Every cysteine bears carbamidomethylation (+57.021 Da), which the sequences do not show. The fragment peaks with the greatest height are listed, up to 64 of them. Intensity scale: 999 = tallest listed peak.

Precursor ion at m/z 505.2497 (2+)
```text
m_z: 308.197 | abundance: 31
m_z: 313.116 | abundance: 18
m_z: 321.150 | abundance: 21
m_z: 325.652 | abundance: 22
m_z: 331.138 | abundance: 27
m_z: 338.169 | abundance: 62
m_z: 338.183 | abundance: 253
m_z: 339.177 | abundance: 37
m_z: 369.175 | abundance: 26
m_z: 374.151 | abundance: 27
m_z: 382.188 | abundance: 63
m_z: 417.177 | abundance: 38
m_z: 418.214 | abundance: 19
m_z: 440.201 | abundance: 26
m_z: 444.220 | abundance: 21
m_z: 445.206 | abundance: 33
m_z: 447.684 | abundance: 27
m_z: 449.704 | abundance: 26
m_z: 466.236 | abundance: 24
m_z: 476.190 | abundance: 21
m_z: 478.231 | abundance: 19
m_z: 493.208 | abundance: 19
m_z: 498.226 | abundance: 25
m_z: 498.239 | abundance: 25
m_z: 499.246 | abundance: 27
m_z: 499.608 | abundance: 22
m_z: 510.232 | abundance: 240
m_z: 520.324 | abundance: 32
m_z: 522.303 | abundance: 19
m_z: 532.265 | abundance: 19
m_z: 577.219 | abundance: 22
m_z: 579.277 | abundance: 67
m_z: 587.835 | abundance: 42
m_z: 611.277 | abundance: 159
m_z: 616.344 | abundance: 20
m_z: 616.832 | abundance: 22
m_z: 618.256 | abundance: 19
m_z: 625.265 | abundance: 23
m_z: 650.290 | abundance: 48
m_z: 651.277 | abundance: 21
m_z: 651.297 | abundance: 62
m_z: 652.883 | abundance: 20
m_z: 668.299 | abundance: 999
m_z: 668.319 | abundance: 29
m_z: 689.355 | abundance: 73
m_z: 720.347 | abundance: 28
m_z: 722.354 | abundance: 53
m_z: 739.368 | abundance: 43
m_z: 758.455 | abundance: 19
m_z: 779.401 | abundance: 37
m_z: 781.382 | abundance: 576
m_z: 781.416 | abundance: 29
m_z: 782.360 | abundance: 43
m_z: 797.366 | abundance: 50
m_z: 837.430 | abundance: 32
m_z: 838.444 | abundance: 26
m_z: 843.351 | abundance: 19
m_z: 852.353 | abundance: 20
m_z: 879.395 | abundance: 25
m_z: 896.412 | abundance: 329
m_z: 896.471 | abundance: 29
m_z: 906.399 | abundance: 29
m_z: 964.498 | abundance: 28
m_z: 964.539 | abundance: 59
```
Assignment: LDLGTGDYR, confident, 99%
Modifications: none; Formula: C43H68N12O16; Precursor error: -2.7 ppm; Backbone bonds with an ion: 6 of 8; Measured neutral mass: 1008.485 Da; Residues whose order the peaks leave open: G6-D7, Y8-R9
Matched peaks: 325.652 y6-H2O(2+), 338.183 y2, 382.188 y7-H2O(2+), 440.201 y8-NH3(2+), 493.208 y4-NH3, 510.232 y4, 611.277 y5, 650.290 y6-H2O, 651.277 y6-NH3, 668.299 y6, 781.382 y7, 879.395 y8-NH3, 896.412 y8

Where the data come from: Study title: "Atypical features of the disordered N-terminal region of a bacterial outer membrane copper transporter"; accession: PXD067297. This one is from Caulobacter vibrioides NA1000. Recorded for this sample: strain: NA1000; medium: PYE. For digestion, trypsin was used. Measurements were performed with timsTOF Pro as the instrument.